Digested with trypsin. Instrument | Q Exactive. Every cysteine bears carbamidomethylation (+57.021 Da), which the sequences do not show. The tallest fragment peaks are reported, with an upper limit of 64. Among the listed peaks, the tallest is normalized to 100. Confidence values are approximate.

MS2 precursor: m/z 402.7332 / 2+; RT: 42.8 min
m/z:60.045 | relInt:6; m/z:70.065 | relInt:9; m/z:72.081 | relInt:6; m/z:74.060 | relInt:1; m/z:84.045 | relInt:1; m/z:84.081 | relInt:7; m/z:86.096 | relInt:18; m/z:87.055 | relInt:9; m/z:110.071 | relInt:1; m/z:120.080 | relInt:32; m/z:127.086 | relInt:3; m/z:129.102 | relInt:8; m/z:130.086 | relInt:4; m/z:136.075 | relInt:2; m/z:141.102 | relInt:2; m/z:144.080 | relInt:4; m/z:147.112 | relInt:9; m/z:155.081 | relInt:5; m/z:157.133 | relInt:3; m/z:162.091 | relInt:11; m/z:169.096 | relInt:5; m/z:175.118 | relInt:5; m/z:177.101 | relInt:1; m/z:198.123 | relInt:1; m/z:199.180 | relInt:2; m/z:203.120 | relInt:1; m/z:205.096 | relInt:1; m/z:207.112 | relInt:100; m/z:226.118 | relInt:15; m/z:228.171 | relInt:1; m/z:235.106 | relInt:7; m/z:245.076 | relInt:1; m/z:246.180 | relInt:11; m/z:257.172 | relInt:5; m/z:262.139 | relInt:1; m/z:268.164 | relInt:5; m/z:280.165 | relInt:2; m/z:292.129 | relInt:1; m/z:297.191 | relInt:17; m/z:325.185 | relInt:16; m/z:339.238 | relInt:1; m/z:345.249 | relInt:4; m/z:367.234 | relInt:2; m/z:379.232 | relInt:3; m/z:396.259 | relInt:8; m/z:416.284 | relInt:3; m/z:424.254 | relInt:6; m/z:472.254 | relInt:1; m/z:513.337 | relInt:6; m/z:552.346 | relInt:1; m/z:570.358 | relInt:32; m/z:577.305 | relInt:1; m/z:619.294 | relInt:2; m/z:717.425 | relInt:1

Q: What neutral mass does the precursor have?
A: Subtract 1.00728 from the m/z and multiply the result by 2: 803.452 Da.

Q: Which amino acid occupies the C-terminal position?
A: K = lysine.

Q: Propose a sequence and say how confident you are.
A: {"SFGPAVVK": "99%"}

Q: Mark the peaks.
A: 60.045: a1, 70.065: Imm-P, 72.081: Imm-V, 84.081: Imm-K-NH3, 120.080: Imm-F, 127.086: GP-CO internal, 129.102: y1-H2O, 130.086: y1-NH3, 141.102: PA-CO internal, 147.112: y1, 155.081: GP internal, 169.096: PA internal, 177.101: FG-CO internal, 205.096: FG internal, 207.112: a2, 226.118: GPA internal, 228.171: y2-H2O, 235.106: b2, 246.180: y2, 257.172: y5++, 268.164: PAV internal, 292.129: b3, 325.185: GPAV internal, 345.249: y3, 367.234: PAVV internal, 416.284: y4, 513.337: y5, 570.358: y6, 717.425: y7

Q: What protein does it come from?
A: AQP4 (MEDL_45164, A0A8S3TG22), residues 209 to 216.